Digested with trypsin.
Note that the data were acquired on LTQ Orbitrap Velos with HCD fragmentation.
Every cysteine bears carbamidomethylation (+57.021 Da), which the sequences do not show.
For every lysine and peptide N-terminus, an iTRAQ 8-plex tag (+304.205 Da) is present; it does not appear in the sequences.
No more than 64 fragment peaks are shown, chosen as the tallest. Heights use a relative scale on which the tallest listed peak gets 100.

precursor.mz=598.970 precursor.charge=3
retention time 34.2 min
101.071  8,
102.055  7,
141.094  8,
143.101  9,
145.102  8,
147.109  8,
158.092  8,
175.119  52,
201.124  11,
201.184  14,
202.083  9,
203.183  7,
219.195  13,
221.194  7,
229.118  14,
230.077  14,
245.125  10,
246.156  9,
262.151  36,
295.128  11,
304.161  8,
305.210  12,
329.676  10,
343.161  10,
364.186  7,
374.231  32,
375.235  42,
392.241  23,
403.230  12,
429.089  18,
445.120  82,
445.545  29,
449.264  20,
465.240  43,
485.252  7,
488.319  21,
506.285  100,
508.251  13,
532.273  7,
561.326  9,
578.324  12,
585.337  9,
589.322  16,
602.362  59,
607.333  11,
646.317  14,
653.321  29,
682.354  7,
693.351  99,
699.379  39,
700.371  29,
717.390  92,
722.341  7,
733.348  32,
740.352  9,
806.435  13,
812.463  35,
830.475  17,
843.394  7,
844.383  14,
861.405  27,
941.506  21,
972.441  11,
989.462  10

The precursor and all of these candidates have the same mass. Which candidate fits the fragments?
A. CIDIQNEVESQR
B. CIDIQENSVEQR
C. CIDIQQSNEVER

C, i.e. CIDIQQSNEVER. b and y ions matched to peaks: 7 for A, 7 for B and 12 for C.

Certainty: high
Ions assigned: 175.12 y(1) | 304.16 y(2) | 403.23 y(3) | 532.27 y(4) | 646.32 y(5) | 733.35 y(6) | 861.41 y(7) | 989.46 y(8) | 465.24 b(1) | 578.32 b(2) | 693.35 b(3) | 806.44 b(4) | 158.09 y(1)-NH3 | 843.39 y(7)-H2O | 844.38 y(7)-NH3 | 972.44 y(8)-NH3 | 343.16 internal-NEV | 101.07 immonium Q | 102.06 immonium E | 305.21 intact tag